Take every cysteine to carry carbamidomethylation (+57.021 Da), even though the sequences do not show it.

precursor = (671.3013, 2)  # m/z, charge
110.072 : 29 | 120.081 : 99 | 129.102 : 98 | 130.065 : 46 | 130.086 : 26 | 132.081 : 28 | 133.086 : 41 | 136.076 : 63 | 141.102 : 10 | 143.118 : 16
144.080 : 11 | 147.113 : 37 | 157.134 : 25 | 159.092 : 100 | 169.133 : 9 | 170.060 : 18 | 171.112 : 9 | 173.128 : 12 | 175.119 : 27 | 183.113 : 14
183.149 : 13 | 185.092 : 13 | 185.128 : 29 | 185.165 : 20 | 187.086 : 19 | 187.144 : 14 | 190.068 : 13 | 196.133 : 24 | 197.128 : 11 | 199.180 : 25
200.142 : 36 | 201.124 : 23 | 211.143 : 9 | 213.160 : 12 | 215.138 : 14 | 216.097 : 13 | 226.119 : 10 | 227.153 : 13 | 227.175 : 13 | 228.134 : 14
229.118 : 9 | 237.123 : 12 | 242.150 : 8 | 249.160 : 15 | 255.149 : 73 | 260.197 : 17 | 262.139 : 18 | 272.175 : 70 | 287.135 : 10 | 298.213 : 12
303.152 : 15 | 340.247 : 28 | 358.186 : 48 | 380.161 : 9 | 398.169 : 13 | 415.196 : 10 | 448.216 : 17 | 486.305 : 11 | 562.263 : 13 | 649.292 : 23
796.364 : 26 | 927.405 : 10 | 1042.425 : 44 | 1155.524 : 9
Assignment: WLDMFSNWDK [very high, 99%]
Modifications: none
Theoretical neutral mass: 1340.5860 Da
Intensity explained: 38%
Bond coverage: 9 of 9
From protein: TBC1 domain family member 10B (TBC1D10B, Q4KMP7)
Position in protein: 335-344
Organism: Homo sapiens
Neutral mass: 1340.588 Da
Residues whose order the peaks leave open: none
Fragment matches: imm(W) at 159.092, imm(F) at 120.081, y1-H2O at 129.102, a2 at 272.175, y8 at 1042.425, y1 at 147.113, y1-NH3 at 130.086, y6 at 796.364, y5 at 649.292, y2 at 262.139, y3 at 448.216, y4 at 562.263, y7 at 927.405, b3 at 415.196, y9 at 1155.524

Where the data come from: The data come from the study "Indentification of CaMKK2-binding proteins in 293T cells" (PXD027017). Sample origin: Homo sapiens. Sample details: strain: HEK293T; material: cells; genotype: overexpression of Flag-CaMKK2; treatment: pull-down with bait Flag-CaMKK2; extract: anti-Flag immunoprecipitate. Digestion: trypsin. Precursors were fragmented using HCD; instrument: Q Exactive.